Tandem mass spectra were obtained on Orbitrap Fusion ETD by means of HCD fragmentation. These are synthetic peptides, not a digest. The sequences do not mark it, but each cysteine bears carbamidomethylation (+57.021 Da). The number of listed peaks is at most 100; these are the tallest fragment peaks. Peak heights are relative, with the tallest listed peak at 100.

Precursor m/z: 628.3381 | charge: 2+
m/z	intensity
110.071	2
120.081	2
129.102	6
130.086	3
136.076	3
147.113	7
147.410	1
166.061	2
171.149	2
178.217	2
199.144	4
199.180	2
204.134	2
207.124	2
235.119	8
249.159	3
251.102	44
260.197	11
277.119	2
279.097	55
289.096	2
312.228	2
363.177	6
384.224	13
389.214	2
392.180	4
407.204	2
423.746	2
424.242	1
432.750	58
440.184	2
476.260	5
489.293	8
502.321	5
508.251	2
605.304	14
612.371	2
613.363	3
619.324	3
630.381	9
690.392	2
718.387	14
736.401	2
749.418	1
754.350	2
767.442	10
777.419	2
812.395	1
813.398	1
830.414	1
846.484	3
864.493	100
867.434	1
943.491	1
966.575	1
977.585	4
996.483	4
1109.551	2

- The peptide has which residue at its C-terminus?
  Lysine [K].

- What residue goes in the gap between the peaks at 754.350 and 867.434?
  Subtraction gives 113.084, which matches the residue mass of leucine or isoleucine (L/I) (113.084).

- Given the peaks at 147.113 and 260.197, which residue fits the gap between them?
  The gap is 113.084, which matches leucine or isoleucine (L/I), residue mass 113.084.

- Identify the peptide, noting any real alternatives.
  DYIPHQLELK
ID confidence: 99%

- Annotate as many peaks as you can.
  864.493 y7, 432.750 y7^2, 279.097 b2, 251.102 a2, 605.304 internal PHQLE, 718.387 internal PHQLEL, 384.224 y6^2, 260.197 y2, 767.442 y6, 630.381 y5, 235.119 internal PH, 489.293 y8^2, 147.113 y1, 363.177 internal PHQ, 129.102 y1-H2O, 502.321 y4, 476.260 internal IPHQ, 996.483 b8, 977.585 y8, 392.180 b3, 846.484 y7-H2O, 136.076 imm Y, 130.086 y1-NH3, 612.371 y5-H2O, 508.251 internal HQLE, 110.071 imm H, 423.746 y7-H2O^2, 207.124 internal PH-CO, 754.350 b6, 1109.551 b9, 424.242 y7-H2O^2 M+1, 867.434 b7